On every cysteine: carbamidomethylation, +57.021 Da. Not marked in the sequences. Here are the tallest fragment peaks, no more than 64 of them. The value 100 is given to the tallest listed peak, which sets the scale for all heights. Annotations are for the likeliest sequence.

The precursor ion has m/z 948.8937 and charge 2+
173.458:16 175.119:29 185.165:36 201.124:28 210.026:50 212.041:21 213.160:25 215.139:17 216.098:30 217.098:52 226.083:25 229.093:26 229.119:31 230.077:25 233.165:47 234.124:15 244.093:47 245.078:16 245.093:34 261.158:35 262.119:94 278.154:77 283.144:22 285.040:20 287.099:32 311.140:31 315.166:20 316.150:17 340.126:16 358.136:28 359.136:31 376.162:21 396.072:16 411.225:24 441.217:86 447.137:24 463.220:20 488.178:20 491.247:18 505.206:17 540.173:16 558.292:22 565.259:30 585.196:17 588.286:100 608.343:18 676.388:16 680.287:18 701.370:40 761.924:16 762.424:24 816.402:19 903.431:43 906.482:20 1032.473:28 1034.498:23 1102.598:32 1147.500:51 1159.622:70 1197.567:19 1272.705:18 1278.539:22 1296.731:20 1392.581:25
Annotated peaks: 234.124 -> a2 | 245.093 -> b2-NH3 | 262.119 -> b2 | 278.154 -> y2 | 316.150 -> int. SDI | 340.126 -> int. NNE-H2O | 358.136 -> int. NNE | 359.136 -> b3-NH3 | 376.162 -> b3 | 441.217 -> y3 | 447.137 -> int. DESD | 463.220 -> int. SDIF | 488.178 -> b4-NH3 | 505.206 -> b4 | 588.286 -> y4 | 701.370 -> y5 | 816.402 -> y6 | 903.431 -> y7 | 1032.473 -> y8 | 1147.500 -> y9 | 1278.539 -> y10 | 1392.581 -> y11
Interpretation: FNNENMDESDIFYMK (very high)
PTMs: none
Precursor mass error: +1.2 ppm
Matched intensity: 43%
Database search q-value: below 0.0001
Source protein: Uncharacterized protein (HMPREF0397_1688, D5REQ3)
Position in protein: 141-155
Organism: Fusobacterium nucleatum
Neutral mass: 1895.773 Da
Stretches of unproven order: F1-N2, M14-K15

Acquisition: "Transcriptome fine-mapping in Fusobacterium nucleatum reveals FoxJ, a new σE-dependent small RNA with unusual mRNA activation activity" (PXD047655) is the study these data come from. Source species: Fusobacterium nucleatum subsp. nucleatum ATCC 23726. Experimental condition: strain: ATCC 23726; material: cells; genome: NZ_CP028109.1. The proteins were cleaved with trypsin. Instrument: Orbitrap Fusion, HCD.